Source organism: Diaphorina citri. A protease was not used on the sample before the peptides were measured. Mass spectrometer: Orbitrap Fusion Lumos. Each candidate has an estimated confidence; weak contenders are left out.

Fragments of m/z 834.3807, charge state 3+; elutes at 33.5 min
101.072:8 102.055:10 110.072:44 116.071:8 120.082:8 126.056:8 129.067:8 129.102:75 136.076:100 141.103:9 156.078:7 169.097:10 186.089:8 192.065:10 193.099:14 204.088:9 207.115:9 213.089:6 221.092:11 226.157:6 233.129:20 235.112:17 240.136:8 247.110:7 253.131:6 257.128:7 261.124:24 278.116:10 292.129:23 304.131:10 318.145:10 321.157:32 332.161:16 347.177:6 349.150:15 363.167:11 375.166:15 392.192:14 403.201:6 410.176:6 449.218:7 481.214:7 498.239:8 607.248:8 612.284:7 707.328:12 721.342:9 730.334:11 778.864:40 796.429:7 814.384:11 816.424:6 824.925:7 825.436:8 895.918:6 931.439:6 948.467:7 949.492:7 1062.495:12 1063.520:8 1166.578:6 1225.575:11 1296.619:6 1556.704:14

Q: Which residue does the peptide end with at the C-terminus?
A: P (proline).

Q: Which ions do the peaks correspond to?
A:
116.07  y1+ +P
253.13  y2+ +H
948.47  y8+
1062.50  y10+ +GG
1225.58  y11+ +Y
1296.62  y12+ +A
730.33  y13++ +Y
1556.70  y14+ +P
778.86  y14++
814.38  y15++ +A
895.92  y16++ +Y
931.44  y17++ +A
129.07  b2+ +AG
186.09  b3+ +G
349.15  b4+ +Y
721.34  y13-H2O++
101.07  a2+
321.16  a4+
278.12  int. GGY
292.13  int. GYA
332.16  int. YAP
363.17  int. AGYA
403.20  int. AYAP
110.07  H immonium
136.08  Y immonium

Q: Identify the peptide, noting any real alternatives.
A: AGGYAGYAYAPYAYGGPKYYGSHP 0.99

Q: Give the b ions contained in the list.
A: b2, b3 and b4.

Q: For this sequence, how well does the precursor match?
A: m/z calculated: 834.3781. Resulting error: +3.1 ppm.

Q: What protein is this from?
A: Cuticle protein 12.5-like (LOC103520723, A0A3Q0JK44), residues 136 to 159.